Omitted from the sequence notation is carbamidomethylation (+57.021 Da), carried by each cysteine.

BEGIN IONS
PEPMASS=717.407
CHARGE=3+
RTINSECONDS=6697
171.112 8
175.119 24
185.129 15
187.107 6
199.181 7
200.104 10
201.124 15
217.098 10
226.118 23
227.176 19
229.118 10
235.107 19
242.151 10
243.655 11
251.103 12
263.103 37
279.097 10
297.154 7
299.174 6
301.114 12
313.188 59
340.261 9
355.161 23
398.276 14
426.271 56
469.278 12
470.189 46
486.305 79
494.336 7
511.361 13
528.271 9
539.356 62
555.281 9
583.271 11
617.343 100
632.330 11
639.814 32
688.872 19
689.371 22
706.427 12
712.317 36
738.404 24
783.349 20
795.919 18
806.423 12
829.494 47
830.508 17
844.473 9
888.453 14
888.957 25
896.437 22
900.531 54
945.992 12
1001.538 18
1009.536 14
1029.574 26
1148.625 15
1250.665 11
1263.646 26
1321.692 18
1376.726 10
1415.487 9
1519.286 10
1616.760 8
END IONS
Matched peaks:
175.119 → y1
486.305 → y4
243.655 → y4++
617.343 → y5
829.494 → y7
900.531 → y8
1029.574 → y9
806.423 → y14++
185.129 → b2
313.188 → b3
426.271 → b4
539.356 → b5
1250.665 → b11
1321.692 → b12
469.278 → y4-NH3
398.276 → a4
511.361 → a5
199.181 → internal-LL-CO
200.104 → internal-AQ
201.124 → internal-DL-CO
226.118 → internal-PQ
227.176 → internal-LL
229.118 → internal-DL
242.151 → internal-QL
355.161 → internal-PQE
470.189 → internal-PQED
583.271 → internal-PQEDL
712.317 → internal-PQEDLE
Best hit: IAQLLPQEDLEALVMPTLR
Estimated confidence: 99%
Chemical formula: C96H164N24O29S
Monoisotopic mass: 2149.1817 Da
Matched intensity: 61%
Cleavages seen: 10 of 18
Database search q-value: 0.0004
From protein: Serine/threonine-protein phosphatase 2A 65 kDa regulatory subunit A alpha isoform (Ppp2r1a, Q76MZ3)
Neutral mass: 2149.199 Da
Cleavage: one end was not made by the enzyme

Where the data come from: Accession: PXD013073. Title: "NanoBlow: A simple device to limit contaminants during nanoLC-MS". Sample: Mus musculus. Recorded for this sample: material: brain tryptic digest; dose: 100 ng peptide injected. Protein digestion was performed with trypsin. The measurements used Q Exactive as the mass spectrometer and HCD for fragmentation.